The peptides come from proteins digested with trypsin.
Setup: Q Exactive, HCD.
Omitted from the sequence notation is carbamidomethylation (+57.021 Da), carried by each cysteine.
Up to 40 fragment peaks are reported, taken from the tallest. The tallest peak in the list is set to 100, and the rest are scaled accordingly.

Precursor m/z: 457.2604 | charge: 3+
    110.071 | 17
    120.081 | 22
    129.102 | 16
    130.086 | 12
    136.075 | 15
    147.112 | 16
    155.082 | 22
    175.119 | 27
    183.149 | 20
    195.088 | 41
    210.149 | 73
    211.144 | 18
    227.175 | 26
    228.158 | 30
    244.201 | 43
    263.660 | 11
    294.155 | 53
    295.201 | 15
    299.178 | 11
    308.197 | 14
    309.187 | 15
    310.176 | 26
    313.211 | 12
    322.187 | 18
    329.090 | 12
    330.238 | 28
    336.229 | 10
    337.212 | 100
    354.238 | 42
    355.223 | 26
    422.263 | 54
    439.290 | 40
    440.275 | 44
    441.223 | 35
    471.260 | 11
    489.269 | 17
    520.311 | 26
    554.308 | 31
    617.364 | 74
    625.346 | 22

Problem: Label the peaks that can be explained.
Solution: {"imm. H": 110.07, "imm. F": 120.08, "y1-H2O": 129.10, "y1-NH3": 130.09, "imm. Y": 136.08, "y1": 147.11, "b2": 195.09, "b3": 294.16, "int(PPL)": 308.20, "y5^2": 309.19, "y2": 310.18, "b4": 441.22, "int(PPLY)": 471.26, "y4": 520.31, "b5": 554.31, "y5": 617.36, "b6": 625.35}

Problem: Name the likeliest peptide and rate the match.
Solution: GHVFIAQPPLYK
Certainty: 0.99
Could also be: none

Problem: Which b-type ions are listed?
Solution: b2, b3, b4, b5 and b6.

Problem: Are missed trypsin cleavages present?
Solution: No missed sites.